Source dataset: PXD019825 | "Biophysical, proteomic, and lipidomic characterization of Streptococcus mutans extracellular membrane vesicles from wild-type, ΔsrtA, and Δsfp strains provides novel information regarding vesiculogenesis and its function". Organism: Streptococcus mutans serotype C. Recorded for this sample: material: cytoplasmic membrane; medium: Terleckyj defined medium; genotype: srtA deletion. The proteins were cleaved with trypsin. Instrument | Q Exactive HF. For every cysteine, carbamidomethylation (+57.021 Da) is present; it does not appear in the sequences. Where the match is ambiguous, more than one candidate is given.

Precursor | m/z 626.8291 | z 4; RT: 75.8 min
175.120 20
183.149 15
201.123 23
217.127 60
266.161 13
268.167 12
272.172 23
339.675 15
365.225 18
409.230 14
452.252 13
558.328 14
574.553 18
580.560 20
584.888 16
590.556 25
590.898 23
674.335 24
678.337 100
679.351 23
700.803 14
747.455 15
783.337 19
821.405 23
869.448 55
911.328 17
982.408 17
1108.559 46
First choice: HKVTVVFYGDHLPGLYPESAFK
ID confidence: 0.60
Other contenders: anything else (prob. 0.40)
Observed mass: 2503.287 Da
Fragment matches:
266.161: b2
339.675: y6++
365.225: b3
452.252: y4
678.337: y6
1108.559: y10